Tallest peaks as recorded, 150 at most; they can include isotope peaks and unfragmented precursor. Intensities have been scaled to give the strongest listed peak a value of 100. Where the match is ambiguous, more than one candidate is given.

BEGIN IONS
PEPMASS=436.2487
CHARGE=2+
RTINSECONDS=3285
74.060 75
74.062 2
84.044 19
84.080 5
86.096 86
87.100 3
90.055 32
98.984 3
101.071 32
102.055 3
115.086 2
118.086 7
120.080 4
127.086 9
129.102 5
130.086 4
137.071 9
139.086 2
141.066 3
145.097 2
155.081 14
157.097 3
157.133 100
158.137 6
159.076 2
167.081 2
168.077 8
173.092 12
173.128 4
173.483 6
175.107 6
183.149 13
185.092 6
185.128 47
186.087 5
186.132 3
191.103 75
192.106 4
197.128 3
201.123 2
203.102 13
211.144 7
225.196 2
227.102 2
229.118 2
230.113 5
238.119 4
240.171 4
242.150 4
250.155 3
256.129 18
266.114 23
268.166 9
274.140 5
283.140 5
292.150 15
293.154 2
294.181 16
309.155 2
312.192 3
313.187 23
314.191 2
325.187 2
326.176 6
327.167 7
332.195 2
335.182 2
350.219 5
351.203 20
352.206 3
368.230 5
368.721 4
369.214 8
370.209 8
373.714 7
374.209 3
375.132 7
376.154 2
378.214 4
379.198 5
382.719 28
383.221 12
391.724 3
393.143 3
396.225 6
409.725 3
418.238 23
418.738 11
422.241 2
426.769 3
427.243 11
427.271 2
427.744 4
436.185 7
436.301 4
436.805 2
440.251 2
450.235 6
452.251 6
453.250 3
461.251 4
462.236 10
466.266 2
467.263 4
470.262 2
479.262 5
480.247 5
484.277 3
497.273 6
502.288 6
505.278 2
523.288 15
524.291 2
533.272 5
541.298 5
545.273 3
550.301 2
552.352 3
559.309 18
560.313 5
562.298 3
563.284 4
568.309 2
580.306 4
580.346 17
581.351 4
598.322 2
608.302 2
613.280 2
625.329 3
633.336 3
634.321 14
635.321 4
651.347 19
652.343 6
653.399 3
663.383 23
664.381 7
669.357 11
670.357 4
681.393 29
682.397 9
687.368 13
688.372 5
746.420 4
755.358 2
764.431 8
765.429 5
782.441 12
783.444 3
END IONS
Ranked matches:
1. AIQGPLTTA 0.99
Modifications: none; Formula: C38H66N10O13; Monoisotopic mass: 870.4811 Da; Precursor error: +2.0 ppm; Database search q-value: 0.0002; Organism: Homo sapiens; Order taken from the database: A1-I2
Fragment assignments: 74.06 is imm(T), 84.04 is imm(Q-NH3), 86.10 is imm(L/I), 87.10 is imm(L/I) isotope, 90.06 is y1, 101.07 is imm(Q), 127.09 is int GP-CO, 155.08 is int GP, 157.13 is a2, 158.14 is a2 isotope, 173.09 is y2-H2O, 175.11 is int TT-CO, 183.15 is int PL-CO, 185.09 is int TT-H2O, 185.13 is b2, 186.09 is int QG, 186.13 is b2 isotope, 191.10 is y2, 192.11 is y2 isotope, 203.10 is int TT, 211.14 is int PL, 242.15 is int IQ, 268.17 is int GPL, 274.14 is y3-H2O, 283.14 is int QGP, 292.15 is y3, 293.15 is y3 isotope, 294.18 is int PLT-H2O, 312.19 is int PLT, 313.19 is b3, 314.19 is b3 isotope, 369.21 is int GPLT, 370.21 is b4, 396.23 is int IQGP, 427.24 is precursor-H2O^2, 427.74 is precursor-H2O^2 isotope, 450.24 is b5-NH3, 467.26 is b5, 484.28 is y5-H2O, 502.29 is y5, 541.30 is y6-H2O, 552.35 is a6, 559.31 is y6, 560.31 is y6 isotope, 580.35 is b6, 581.35 is b6 isotope, 653.40 is a7, 663.38 is b7-H2O, 664.38 is b7-H2O isotope, 669.36 is y7-H2O, 670.36 is y7-H2O isotope, 681.39 is b7, 682.40 is b7 isotope, 687.37 is y7, 688.37 is y7 isotope, 764.43 is b8-H2O, 765.43 is b8-H2O isotope, 782.44 is b8, 783.44 is b8 isotope

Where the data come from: Organism(s): Homo sapiens. Sample details: run type: fraction series; strain: SK-N-MC expressing HLA-A*02:01; material: cells; health: Ewing sarcoma; treatment: interferon gamma; dose: 100 IU/mL; time: 24 h; extract: HLA class I peptides (bb7.2 immunoprecipitation); fraction: 4. Protease treatment was omitted before the peptides were measured. Run on Orbitrap Fusion, fragmented with HCD.